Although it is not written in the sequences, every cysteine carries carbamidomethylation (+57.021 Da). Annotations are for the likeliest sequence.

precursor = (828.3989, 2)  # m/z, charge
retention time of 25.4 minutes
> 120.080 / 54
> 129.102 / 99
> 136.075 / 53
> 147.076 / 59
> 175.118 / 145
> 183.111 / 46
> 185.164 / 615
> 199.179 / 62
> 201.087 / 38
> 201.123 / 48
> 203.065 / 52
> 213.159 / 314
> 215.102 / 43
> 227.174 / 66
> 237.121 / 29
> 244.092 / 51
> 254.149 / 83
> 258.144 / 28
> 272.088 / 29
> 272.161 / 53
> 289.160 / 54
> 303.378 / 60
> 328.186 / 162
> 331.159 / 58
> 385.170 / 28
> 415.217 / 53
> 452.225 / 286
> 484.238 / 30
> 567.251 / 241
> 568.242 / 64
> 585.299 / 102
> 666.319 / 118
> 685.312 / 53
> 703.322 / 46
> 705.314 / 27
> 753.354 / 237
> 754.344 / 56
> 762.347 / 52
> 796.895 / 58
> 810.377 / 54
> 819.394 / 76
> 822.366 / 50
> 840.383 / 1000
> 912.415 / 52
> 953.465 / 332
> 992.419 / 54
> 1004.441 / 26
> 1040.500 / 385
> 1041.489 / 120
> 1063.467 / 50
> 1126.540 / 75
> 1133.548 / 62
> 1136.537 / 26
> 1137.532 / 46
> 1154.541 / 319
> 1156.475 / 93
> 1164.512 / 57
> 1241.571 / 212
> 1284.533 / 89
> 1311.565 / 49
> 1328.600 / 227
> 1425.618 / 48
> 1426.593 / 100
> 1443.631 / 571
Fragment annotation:
y1	175.118
y2	289.160
y3	452.225
y4	567.251
y5	666.319
y6	753.354
y7	840.383
y8	953.465
y9	1040.500
y10	1154.541
y11	1241.571
y12	1328.600
y13	1443.631
b2	213.159
b3	328.186
b4	415.217
b7	703.322
y7-H2O	822.366
y10-H2O	1136.537
y13-H2O	1425.618
y13-NH3	1426.593
b5-H2O	484.238
b7-H2O	685.312
a2	185.164
parent-H2O++	819.394
internal SI-H2O	183.111
internal SI	201.123
internal DS	203.065
internal VD	215.102
imm. Y	136.075
Best hit: IVDSSNSISSVDYNR, 0.99
Mods: none
Calculated mass: 1654.7798 Da
Matched intensity: 75%
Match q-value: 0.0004
Cleavage: one end was not made by the enzyme
Stretches of unproven order: I1-V2

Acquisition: The digesting enzyme was trypsin. How were the ions fragmented? By HCD.